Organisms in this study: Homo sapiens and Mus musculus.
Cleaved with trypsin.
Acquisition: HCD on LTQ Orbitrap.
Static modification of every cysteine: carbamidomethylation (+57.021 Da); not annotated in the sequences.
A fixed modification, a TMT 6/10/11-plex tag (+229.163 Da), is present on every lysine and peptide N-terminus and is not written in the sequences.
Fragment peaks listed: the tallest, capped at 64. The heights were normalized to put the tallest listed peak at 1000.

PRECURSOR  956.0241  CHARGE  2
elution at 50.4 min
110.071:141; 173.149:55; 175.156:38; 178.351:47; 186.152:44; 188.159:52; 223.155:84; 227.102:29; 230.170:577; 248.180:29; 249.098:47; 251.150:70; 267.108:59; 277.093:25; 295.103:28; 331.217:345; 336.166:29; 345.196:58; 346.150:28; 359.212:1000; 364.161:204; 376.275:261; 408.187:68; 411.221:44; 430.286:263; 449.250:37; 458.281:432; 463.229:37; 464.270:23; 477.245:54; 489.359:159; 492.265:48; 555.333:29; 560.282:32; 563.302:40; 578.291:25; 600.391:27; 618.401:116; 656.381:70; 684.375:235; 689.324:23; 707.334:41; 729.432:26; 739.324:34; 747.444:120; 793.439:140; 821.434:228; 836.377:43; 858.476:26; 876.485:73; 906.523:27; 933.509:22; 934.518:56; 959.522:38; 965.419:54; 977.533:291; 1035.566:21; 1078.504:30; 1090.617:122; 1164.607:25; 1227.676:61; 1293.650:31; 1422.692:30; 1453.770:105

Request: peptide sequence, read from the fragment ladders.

Since the precursor at m/z 956.0241 has charge 2+, its neutral mass is 1910.034 Da.

From the C-terminus, the y series, with water plus one proton (19.018) as its origin:
y1 376.275: +357.257 = K(+229.16)
y2 489.359: +113.084 = L/I
y3 618.401: +129.042 = E
y4 747.444: +129.043 = E
y5 876.485: +129.041 = E
y6 977.533: +101.048 = T
y7 1090.617: +113.084 = L/I
y8 1227.676: +137.059 = H
y10 1453.770: +226.094 = a gap that could be E + P
From the final y ion to the whole peptide (MH+): 457.27 = a gap that could be D + L/I, or E + V, or M + P, after taking off the terminal +229.16

Reading from the N-terminal end, the b series starts at a proton (1.007):
b1 359.212: +358.205 = E with the terminal +229.16
b2 458.281: +99.069 = V
b3 555.333: +97.052 = P
b4 684.375: +129.042 = E
b5 821.434: +137.059 = H
b6 934.518: +113.084 = L/I
b7 1035.566: +101.048 = T
b8 1164.607: +129.041 = E
b9 1293.650: +129.043 = E
b10 1422.692: +129.042 = E
Remainder from the last b ion to MH+ minus water: 470.34 = a gap that could be K(+229.16) + L/I

Peptide: EVPEHITEEELK | calculated mass: 1910.040 Da. Telling L from I takes more than these masses.

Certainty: confident, 99%
Fragment annotation:
110.071 → imm H
223.155 → internal-HI-CO
227.102 → internal-PE
230.170 → intact tag
249.098 → internal-EH-H2O
251.150 → internal-HI
267.108 → internal-EH
331.217 → a1
346.150 → internal-PEH-H2O
359.212 → b1
364.161 → internal-PEH
376.275 → y1
430.286 → a2
458.281 → b2
463.229 → internal-VPEH
477.245 → internal-PEHI
489.359 → y2
555.333 → b3
578.291 → internal-PEHIT
600.391 → y3-H2O
618.401 → y3
656.381 → a4
684.375 → b4
707.334 → internal-PEHITE
729.432 → y4-H2O
747.444 → y4
793.439 → a5
821.434 → b5
858.476 → y5-H2O
876.485 → y5
906.523 → a6
934.518 → b6
959.522 → y6-H2O
977.533 → y6
1035.566 → b7
1090.617 → y7
1164.607 → b8
1227.676 → y8
1293.650 → b9
1422.692 → b10
1453.770 → y10